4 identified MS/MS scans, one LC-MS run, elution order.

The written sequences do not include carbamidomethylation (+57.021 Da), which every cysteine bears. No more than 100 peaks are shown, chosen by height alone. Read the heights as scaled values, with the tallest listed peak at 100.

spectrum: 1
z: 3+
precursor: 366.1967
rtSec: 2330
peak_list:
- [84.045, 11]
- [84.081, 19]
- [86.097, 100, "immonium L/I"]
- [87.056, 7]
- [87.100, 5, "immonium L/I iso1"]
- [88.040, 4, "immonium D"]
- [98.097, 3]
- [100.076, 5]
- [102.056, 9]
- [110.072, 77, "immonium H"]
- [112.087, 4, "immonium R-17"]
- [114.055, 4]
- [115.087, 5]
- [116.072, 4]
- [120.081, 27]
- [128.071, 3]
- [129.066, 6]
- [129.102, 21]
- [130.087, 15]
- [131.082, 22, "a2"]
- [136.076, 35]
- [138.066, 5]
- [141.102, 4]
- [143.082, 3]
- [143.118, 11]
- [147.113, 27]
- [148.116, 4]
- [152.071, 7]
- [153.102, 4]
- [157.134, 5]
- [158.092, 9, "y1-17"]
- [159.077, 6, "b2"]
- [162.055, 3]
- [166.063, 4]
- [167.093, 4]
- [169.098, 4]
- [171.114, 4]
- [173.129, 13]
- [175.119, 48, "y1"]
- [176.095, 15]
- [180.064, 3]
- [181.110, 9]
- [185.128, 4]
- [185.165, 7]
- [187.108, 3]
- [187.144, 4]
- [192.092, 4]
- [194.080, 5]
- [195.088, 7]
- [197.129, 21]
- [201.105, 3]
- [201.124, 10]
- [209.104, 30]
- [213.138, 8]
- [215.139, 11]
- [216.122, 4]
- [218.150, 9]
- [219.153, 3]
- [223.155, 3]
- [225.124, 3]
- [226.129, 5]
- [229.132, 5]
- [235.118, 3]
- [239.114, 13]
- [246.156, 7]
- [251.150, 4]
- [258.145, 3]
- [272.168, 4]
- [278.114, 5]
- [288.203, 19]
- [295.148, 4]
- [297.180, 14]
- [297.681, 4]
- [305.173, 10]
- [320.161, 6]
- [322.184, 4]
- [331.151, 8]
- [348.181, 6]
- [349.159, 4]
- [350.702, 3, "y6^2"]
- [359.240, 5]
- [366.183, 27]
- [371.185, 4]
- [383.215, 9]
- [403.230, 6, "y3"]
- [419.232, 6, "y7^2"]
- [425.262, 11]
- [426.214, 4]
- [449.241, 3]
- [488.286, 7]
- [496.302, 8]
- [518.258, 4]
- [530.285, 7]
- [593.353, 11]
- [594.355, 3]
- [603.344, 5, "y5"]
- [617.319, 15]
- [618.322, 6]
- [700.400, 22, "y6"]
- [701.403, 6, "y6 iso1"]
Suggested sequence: SATHPSLLDR
Assignment confidence: confident
Runners-up: none in contention

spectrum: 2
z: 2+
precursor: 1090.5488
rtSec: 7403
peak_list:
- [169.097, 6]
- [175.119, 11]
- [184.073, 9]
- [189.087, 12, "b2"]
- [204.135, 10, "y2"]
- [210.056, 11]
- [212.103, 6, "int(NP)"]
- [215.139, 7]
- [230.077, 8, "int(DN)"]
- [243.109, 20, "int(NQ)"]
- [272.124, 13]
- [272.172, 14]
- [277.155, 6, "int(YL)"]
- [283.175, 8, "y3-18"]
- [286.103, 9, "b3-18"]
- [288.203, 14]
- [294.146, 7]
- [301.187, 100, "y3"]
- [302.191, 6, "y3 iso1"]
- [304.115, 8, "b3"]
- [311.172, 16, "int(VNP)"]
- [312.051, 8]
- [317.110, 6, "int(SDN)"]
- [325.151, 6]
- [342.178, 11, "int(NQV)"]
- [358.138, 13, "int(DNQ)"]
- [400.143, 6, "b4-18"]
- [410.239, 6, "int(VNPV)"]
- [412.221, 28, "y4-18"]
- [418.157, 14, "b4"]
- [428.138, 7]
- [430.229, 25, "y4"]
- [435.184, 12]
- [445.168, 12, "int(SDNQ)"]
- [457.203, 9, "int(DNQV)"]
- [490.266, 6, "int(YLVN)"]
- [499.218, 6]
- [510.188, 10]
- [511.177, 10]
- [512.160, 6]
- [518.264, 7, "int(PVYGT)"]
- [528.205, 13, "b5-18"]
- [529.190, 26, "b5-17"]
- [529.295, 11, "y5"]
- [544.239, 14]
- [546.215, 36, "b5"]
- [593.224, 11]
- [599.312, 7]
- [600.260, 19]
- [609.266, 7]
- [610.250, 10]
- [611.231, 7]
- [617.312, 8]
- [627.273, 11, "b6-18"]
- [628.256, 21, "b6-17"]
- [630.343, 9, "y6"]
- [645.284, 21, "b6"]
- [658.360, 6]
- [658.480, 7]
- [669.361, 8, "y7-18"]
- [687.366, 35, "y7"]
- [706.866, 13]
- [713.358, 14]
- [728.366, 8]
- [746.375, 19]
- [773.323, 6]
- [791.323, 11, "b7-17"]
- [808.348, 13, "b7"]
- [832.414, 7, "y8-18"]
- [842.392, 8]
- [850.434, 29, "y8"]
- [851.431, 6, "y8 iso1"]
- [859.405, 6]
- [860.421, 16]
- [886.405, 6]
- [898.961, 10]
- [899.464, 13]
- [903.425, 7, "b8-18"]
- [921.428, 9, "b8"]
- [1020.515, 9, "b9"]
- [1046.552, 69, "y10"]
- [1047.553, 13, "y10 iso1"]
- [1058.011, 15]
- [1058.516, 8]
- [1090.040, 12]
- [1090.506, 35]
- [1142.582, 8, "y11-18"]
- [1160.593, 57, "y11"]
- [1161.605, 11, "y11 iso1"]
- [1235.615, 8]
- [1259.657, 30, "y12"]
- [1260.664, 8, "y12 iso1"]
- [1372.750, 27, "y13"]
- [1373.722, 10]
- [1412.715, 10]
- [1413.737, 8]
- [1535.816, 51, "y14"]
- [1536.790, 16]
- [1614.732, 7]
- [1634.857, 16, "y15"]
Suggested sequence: TSDNQVYLVNPVYGTVEPGK
Assignment confidence: confident
Runners-up: none in contention

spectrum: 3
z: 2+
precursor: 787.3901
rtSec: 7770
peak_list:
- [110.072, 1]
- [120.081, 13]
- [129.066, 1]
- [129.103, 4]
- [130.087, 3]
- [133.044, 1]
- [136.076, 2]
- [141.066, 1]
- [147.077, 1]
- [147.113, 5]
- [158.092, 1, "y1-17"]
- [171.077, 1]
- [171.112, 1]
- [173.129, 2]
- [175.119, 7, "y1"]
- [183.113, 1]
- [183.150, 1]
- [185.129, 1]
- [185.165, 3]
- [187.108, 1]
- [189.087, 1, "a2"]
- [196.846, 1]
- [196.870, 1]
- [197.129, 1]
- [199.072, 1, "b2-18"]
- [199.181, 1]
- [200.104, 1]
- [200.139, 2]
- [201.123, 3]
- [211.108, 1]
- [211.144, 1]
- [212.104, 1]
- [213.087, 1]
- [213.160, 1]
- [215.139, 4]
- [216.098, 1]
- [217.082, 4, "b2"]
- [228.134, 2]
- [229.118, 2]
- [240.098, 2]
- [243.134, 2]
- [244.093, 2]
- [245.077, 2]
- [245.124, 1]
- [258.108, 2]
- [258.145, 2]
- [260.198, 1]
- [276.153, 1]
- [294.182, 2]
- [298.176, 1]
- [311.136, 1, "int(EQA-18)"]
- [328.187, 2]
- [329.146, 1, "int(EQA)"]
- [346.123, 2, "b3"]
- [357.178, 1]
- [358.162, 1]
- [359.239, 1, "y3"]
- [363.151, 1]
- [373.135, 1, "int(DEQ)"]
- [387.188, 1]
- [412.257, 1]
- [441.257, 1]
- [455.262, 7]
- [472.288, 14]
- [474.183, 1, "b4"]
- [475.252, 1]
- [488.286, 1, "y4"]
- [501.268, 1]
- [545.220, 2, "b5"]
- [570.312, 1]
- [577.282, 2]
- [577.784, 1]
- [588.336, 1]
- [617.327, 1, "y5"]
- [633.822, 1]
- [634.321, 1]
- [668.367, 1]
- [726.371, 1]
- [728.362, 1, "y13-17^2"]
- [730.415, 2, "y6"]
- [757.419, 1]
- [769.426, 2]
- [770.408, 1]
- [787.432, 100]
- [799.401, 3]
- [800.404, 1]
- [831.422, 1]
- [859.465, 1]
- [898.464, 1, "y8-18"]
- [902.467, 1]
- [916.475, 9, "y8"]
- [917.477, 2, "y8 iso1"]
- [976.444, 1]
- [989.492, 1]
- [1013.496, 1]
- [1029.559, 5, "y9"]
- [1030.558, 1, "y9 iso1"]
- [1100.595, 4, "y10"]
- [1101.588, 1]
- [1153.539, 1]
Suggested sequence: TDEQALGEIEEAIR
Assignment confidence: confident
Runners-up: none in contention

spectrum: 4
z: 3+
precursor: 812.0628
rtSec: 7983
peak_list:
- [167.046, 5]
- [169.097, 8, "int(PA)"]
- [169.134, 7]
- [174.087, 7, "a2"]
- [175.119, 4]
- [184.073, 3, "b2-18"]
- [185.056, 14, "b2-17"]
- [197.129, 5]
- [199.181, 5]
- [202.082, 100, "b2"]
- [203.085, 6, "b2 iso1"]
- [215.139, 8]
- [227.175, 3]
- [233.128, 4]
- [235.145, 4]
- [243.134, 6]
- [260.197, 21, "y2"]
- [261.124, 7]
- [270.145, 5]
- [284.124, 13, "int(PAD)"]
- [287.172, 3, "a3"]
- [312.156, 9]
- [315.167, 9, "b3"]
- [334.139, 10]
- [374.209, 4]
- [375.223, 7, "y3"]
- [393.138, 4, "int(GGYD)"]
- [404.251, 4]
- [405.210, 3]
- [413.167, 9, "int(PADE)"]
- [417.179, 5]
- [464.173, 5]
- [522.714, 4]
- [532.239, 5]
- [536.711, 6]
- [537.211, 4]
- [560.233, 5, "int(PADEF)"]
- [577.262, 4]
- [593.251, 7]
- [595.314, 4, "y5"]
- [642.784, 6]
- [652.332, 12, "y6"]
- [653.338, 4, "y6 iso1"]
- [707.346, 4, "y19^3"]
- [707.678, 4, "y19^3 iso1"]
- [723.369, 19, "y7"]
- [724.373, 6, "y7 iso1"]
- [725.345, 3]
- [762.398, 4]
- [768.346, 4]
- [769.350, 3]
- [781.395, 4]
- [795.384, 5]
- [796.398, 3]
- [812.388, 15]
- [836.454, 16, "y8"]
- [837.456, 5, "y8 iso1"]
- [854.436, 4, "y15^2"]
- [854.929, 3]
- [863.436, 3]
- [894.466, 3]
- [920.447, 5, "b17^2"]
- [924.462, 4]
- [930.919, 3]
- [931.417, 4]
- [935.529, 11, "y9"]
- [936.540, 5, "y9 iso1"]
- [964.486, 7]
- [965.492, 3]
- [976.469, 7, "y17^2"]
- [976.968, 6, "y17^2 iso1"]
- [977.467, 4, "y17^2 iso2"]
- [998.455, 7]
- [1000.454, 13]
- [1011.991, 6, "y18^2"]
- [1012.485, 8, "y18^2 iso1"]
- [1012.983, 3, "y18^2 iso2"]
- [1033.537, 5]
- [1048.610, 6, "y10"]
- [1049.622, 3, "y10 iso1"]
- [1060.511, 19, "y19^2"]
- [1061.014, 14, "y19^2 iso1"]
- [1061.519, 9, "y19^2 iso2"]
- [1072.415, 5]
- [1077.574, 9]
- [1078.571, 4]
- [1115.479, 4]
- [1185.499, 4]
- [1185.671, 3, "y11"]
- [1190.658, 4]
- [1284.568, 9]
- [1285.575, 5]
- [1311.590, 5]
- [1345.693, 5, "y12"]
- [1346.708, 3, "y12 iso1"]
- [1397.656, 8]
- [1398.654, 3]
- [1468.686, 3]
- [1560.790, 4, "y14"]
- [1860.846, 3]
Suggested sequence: SNLPADEFSQCHLVIAGGYDLK
Assignment confidence: confident
Runners-up: none in contention

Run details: The study covers Caenorhabditis elegans and Homo sapiens. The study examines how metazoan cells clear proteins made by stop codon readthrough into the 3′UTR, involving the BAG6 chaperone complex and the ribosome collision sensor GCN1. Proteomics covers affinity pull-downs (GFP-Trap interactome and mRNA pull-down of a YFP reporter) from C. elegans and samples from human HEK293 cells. Digestion was done with trypsin. Mass spectrometer Q Exactive HF, fragmentation HCD.